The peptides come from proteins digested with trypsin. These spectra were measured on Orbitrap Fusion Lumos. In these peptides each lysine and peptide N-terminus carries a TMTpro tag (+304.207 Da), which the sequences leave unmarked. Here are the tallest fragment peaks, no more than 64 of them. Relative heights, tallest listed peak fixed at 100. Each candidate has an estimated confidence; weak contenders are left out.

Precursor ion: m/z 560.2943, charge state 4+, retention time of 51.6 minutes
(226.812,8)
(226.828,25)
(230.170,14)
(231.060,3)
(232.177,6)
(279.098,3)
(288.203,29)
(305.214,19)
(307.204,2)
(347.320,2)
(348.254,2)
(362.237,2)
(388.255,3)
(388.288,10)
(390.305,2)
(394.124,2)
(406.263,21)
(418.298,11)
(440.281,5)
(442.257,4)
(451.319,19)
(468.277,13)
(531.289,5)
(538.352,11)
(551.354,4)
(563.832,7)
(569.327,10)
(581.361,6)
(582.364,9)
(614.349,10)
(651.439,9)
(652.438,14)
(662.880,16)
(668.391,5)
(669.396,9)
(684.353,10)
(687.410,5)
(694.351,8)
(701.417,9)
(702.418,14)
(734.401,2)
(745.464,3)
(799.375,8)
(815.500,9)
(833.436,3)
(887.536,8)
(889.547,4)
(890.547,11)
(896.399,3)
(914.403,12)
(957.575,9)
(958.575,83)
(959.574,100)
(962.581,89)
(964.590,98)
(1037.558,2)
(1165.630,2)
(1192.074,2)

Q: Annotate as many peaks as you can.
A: [(288.203, "y2 +LR"), (531.289, "y4 +QD"), (694.351, "y5 +Y"), (563.832, "y6++ +K"), (614.349, "y7++ +T"), (662.880, "y8++ +P"), (442.257, "y8+++"), (406.263, "b1 +T"), (569.327, "b2 +Y"), (684.353, "b3 +D"), (799.375, "b4 +D"), (914.403, "b5 +D"), (896.399, "b5-H2O"), (305.214, "whole tag")]

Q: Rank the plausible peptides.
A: TYDDDPTKYQDLR (99%)

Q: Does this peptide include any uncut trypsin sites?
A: Cleavage did not occur after K8; the total is 1.

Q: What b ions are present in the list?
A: b1, b2, b3, b4 and b5.

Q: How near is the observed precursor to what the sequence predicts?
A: Compared with the calculated m/z (560.2938), the error amounts to +0.9 ppm.